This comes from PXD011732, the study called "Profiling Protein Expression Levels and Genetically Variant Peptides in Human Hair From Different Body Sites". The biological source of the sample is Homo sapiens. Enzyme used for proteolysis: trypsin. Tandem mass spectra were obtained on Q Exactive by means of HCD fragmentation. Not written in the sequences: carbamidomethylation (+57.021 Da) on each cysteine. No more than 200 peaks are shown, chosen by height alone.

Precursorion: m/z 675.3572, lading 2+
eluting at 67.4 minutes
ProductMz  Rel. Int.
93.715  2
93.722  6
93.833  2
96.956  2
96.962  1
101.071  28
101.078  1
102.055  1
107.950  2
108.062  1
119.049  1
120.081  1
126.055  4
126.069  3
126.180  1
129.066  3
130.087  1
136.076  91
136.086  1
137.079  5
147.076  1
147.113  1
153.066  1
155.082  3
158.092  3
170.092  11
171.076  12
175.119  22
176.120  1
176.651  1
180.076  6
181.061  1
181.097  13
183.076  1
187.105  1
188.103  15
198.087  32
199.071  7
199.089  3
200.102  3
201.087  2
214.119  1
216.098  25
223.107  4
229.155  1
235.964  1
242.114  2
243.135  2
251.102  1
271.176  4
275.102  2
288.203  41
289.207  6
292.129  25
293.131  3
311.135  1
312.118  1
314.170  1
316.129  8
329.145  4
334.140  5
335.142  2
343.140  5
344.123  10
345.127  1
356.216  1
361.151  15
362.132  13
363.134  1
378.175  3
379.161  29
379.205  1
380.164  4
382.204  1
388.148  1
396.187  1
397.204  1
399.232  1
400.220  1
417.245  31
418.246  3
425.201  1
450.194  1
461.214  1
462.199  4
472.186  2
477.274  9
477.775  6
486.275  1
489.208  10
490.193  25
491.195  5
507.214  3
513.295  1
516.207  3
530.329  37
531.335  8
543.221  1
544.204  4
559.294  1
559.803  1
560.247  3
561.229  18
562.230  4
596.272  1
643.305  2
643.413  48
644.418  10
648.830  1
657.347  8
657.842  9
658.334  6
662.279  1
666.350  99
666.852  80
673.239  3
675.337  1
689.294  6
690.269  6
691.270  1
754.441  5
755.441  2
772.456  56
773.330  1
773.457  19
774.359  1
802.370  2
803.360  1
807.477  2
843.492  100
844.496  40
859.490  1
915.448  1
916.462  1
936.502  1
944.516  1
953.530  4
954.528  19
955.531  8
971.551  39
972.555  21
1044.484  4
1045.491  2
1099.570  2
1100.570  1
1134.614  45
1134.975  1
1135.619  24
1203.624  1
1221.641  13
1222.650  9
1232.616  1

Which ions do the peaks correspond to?
y1 175.119 | y2 288.203 | y3 417.245 | y4 530.329 | y5 643.413 | y6 772.456 | y7 843.492 | y8 971.551 | y8++ 486.275 | y9 1134.614 | y10 1221.641 | b2 216.098 | b3 379.161 | b4 507.214 | y1-NH3 158.092 | y2-NH3 271.176 | y3-H2O 399.232 | y3-NH3 400.220 | y6-H2O 754.441 | y8-NH3 954.528 | y8-H2O++ 477.274 | y9-NH3++ 559.294 | y10-H2O 1203.624 | b2-H2O 198.087 | b2-NH3 199.071 | b3-H2O 361.151 | b3-NH3 362.132 | b4-H2O 489.208 | b4-NH3 490.193 | b5-H2O 560.247 | b5-NH3 561.229 | b6-H2O 689.294 | b6-NH3 690.269 | b7-H2O 802.370 | b7-NH3 803.360 | b8-H2O 915.448 | a1 101.071 | a2 188.103 | precursor-H2O++ 666.350 | AE-H2O internal 183.076 | QA internal 200.102 | AE internal 201.087 | SY-CO internal 223.107 | EI internal 243.135 | SY internal 251.102 | YQ internal 292.129 | QAE-H2O internal 311.135 | AEI internal 314.170 | QAE internal 329.145 | EII internal 356.216 | SYQA internal 450.194 | immonium E 102.055 | immonium Y 136.076 | immonium Y iso1 137.079 | y1 iso1 176.120 | b2-H2O iso1 199.089 | y2 iso1 289.207 | YQ internal iso1 293.131 | b3-NH3 iso1 363.134 | b3 iso1 380.164 | y3 iso1 418.246 | y8-H2O++ iso1 477.775 | b4-NH3 iso1 491.195 | y4 iso1 531.335 | b5-NH3 iso1 562.230 | y5 iso1 644.418 | precursor-H2O++ iso1 666.852 | b6-NH3 iso1 691.270 | y6-H2O iso1 755.441 | y6 iso1 773.457 | y7 iso1 844.496 | y8-NH3 iso1 955.531 | y8 iso1 972.555 | y9 iso1 1135.619 | y10 iso1 1222.650

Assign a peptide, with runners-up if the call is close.
QSYQAEIIELR
Posterior probability: 99%

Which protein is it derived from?
Keratin, type I cuticular Ha1 (KRT31, Q15323), residues 266 to 276 (not unique: other genes encoding it, 2).

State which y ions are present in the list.
y1, y2, y3, y4, y5, y6, y7, y8, y9 and y10.